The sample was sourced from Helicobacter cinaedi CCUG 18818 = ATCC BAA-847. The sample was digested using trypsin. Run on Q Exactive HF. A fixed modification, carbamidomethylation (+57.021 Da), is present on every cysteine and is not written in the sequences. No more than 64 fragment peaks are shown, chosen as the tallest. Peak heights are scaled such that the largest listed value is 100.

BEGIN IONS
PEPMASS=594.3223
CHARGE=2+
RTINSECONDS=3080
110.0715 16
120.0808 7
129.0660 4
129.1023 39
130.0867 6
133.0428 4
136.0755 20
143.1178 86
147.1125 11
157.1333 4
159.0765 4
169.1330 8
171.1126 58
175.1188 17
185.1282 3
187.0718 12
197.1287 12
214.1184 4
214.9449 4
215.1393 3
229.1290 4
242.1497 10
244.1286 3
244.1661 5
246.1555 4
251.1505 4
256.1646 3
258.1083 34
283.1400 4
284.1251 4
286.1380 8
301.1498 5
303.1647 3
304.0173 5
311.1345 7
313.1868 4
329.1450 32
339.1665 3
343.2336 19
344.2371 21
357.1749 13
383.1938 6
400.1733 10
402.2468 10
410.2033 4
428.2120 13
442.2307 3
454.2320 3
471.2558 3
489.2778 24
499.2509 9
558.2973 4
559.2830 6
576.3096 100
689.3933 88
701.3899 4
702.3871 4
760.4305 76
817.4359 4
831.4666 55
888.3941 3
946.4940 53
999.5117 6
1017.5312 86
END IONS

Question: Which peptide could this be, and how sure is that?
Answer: AVADAAISSGVAR (very high)

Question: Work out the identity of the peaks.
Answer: 576.31 [y6], 689.39 [y7], 143.12 [a2], 1017.53 [y11], 760.43 [y8], 171.11 [b2], 831.47 [y9], 946.49 [y10], 258.11 [int. ADA], 329.15 [int. ADAA], 489.28 [y5], 175.12 [y1], 428.21 [b5], 357.17 [b4], 187.07 [int. AD], 242.15 [b3], 402.25 [y4], 499.25 [b6], 286.14 [int. VAD], 999.51 [y11-18], 559.28 [y6-17], 246.16 [y2], 229.13 [y2-17], 157.13 [int. AI-28], 159.08 [int. AD-28], 410.20 [b5-18], 558.30 [y6-18], 339.17 [b4-18], 185.13 [int. AI], 256.16 [int. AAI], 471.26 [a6], 244.13 [int. SGV]